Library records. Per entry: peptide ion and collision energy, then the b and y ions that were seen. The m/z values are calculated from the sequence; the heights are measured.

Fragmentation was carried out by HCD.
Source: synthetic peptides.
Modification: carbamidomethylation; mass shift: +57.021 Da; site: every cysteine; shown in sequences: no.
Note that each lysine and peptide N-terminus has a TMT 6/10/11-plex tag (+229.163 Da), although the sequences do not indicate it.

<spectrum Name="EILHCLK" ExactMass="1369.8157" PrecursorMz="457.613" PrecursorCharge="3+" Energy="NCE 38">
<x>585.381 472.297 376.276 649.390 489.360 359.213 361.724 393.728 722.440 786.449 441.739 325.199</x>
<rel>100.0 87.0 70.0 60.0 52.0 39.0 17.0 10.0 10.0 7.0 6.0 1.0</rel>
<assignment>"b3+" "b2+" "y1+" "y3+" "y2+" "b1+" "b4++" "y4++" "b4+" "y4+" "b5++" "y3++"</assignment>
</spectrum>

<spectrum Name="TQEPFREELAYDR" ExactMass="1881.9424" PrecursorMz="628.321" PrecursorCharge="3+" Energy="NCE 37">
<x>175.119 588.319 648.323 854.923 715.878 623.817 637.330 459.276 680.359 524.246 895.416 766.373 331.218 797.409 494.774 832.440 453.209 776.873 290.146 559.296 526.262 685.372 712.844 1246.627</x>
<rel>100.0 73.0 67.0 66.0 36.0 32.0 26.0 23.0 21.0 20.0 20.0 17.0 12.0 12.0 11.0 10.0 8.0 8.0 5.0 5.0 3.0 3.0 3.0 2.0</rel>
<assignment>"y1+" "b3+" "y10++" "b12++" "b10++" "b8++" "y5+" "b2+" "b9++" "y4+" "y7+" "y6+" "b1+" "b11++" "b6++" "b5+" "y3+" "y12++" "y2+" "b7++" "y8++" "b4+" "y11++" "b8+"</assignment>
</spectrum>

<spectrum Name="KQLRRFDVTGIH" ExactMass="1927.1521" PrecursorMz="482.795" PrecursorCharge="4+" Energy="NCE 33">
<x>156.077 554.007 468.294 591.701 830.507 526.298 535.000 427.230 501.317 269.161 294.218 326.182 380.929 492.840 701.938 429.952</x>
<rel>100.0 66.0 49.0 41.0 6.0 4.0 4.0 3.0 3.0 2.0 2.0 2.0 2.0 2.0 2.0 1.0</rel>
<assignment>"y1+" "b10+++" "b7+++" "b11+++" "b10++" "y5+" "b9+++" "y4+" "b8+++" "y2+" "b1++" "y3+" "b5+++" "b4++" "b7++" "b6+++"</assignment>
</spectrum>

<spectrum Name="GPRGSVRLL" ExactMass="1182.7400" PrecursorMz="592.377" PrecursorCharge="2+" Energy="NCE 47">
<x>449.285 470.288 287.192 783.467 644.409 245.186 132.102 342.703 540.346 392.237 526.830 299.187 500.355 401.287 684.399 587.388 597.367</x>
<rel>100.0 38.6 37.5 34.1 22.7 13.6 12.5 10.2 9.1 8.0 8.0 6.8 6.8 5.7 5.7 4.5 4.5</rel>
<assignment>"y8++" "b7++" "b1+" "b6+" "y6+" "y2+" "y1+" "b5++" "b3+" "b6++" "b8++" "b4++" "y4+" "y3+" "b5+" "y5+" "b4+"</assignment>
</spectrum>

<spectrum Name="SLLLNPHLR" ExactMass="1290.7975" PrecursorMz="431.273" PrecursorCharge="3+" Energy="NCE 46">
<x>317.202 430.286 175.119 543.370 288.203 522.315 425.262 213.135 636.358 656.454 261.661</x>
<rel>100.0 99.0 37.0 35.0 25.0 19.0 17.0 8.0 3.0 3.0 2.0</rel>
<assignment>"b1+" "b2+" "y1+" "b3+" "y2+" "y4+" "y3+" "y3++" "y5+" "b4+" "y4++"</assignment>
</spectrum>

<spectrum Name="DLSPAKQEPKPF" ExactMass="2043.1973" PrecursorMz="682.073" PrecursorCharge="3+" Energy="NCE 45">
<x>345.197 545.313 458.281 717.450 263.139 713.403 535.834 599.863 664.385 620.397 642.366 750.453 712.911 846.492 793.969 1070.661 1198.720 850.511 1327.762</x>
<rel>100.0 48.0 35.0 26.0 23.0 15.0 12.0 12.0 11.0 4.0 4.0 4.0 3.0 3.0 2.0 2.0 2.0 1.0 1.0</rel>
<assignment>"b1+" "b3+" "b2+" "y4+" "y2+" "b5+" "b6++" "b7++" "b8++" "y3+" "b4+" "y9++" "b9++" "y5+" "y10++" "b6+" "b7+" "y11++" "b8+"</assignment>
</spectrum>